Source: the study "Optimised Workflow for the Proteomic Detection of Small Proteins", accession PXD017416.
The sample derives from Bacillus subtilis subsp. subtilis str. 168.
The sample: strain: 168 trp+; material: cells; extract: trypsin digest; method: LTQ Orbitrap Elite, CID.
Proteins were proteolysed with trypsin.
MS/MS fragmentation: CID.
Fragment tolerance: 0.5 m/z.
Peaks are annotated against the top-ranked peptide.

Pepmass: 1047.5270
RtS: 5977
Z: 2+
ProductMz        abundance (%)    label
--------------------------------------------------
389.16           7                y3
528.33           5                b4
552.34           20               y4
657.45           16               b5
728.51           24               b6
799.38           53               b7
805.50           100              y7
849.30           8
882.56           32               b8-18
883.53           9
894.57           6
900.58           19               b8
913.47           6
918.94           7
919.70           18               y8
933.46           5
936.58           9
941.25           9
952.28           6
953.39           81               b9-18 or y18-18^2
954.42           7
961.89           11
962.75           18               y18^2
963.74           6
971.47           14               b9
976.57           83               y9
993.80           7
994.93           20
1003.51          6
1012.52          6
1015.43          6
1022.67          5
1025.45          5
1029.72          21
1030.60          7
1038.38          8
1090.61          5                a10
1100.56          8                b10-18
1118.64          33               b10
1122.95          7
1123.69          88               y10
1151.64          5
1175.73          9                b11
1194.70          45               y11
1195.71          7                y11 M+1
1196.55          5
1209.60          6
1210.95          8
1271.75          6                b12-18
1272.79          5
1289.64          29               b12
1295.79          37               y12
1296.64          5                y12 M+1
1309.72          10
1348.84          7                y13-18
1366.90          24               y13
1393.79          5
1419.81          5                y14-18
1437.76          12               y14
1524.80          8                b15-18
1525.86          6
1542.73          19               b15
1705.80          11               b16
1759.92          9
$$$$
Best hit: (+57.02)-ITQQEAATAFGNPGVYIEK
Reliability: 0.90
PTMs: carbamidomethylation on the N-terminus
Calculated mass: 2093.0429 Da
Mass error: -1.7 ppm
Matched intensity: 78%
Measured neutral mass: 2093.039 Da
Order taken from the database: T2-Q4, P13-V15, I17-K19